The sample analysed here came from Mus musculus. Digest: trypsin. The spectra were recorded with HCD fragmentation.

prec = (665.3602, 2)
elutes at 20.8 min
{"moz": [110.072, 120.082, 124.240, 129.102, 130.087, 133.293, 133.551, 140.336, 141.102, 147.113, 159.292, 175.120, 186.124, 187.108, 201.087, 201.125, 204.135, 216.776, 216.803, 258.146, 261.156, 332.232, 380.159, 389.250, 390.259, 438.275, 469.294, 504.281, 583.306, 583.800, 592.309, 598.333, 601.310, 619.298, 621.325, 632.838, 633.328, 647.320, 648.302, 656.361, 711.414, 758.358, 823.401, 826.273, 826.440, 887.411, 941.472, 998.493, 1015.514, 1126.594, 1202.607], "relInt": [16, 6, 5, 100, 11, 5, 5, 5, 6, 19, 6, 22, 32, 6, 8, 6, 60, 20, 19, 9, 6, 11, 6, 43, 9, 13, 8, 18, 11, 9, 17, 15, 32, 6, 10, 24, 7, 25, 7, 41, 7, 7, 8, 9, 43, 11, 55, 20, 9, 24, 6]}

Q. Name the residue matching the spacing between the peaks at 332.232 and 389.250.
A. The gap amounts to 57.018; the matching residue is glycine (G) at residue mass 57.021.

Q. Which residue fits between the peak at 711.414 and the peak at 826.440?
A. Gap 115.026: aspartate (D), residue mass 115.027.

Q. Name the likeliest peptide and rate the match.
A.
1. RLAQELDDGKGK	very high

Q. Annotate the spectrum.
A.
- y1-H2O, 129.10
- y1-NH3, 130.09
- y1, 147.11
- y2-H2O, 186.12
- y2-NH3, 187.11
- y2, 204.14
- y3, 332.23
- y4, 389.25
- b4, 469.29
- y5, 504.28
- b11-H2O++, 583.31
- b11-NH3++, 583.80
- b11++, 592.31
- b5, 598.33
- y6, 619.30
- prec-H2O++, 656.36
- b6, 711.41
- b7, 826.44
- b8, 941.47
- b9, 998.49
- b10, 1126.59

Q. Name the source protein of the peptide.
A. Phosphoacetylglucosamine mutase (Pgm3, Q9CYR6), residues 389 to 400.